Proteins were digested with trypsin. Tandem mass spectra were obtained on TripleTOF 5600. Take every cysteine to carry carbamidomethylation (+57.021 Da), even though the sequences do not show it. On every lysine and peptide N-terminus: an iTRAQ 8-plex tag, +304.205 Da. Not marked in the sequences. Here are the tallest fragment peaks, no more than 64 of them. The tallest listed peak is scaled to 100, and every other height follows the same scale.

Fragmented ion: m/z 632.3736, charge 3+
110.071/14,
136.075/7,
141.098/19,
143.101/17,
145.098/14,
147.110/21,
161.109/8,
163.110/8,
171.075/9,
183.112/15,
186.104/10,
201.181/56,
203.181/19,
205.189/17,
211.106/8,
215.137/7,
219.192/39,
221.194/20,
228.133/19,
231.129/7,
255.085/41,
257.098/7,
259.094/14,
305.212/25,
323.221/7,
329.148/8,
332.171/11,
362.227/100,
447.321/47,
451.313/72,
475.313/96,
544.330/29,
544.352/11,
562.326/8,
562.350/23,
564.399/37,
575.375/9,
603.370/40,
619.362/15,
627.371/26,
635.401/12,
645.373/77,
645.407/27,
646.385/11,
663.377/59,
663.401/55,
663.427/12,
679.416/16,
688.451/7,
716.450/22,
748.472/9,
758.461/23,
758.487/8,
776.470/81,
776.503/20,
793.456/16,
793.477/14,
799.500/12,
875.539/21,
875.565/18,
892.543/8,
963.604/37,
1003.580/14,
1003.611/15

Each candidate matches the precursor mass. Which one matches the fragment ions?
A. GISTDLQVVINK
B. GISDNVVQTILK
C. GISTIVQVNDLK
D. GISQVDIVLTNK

C fits best. Matches (b and y ions) = 5 for A, 5 for B, 12 for C and 5 for D.

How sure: 99%
Explained peaks: 215.137 internal TI; 228.133 internal VQ; 305.212 cleaved tag; 362.227 b1; 447.321 a2; 451.313 y1; 475.313 b2; 544.330 b3-H2O; 562.350 b3; 564.399 y2; 635.401 a4; 645.373 b4-H2O; 663.401 b4; 679.416 y3; 758.461 b5-H2O; 776.470 b5; 793.477 y4; 875.539 b6; 892.543 y5; 1003.580 y6-NH3; 1003.611 b7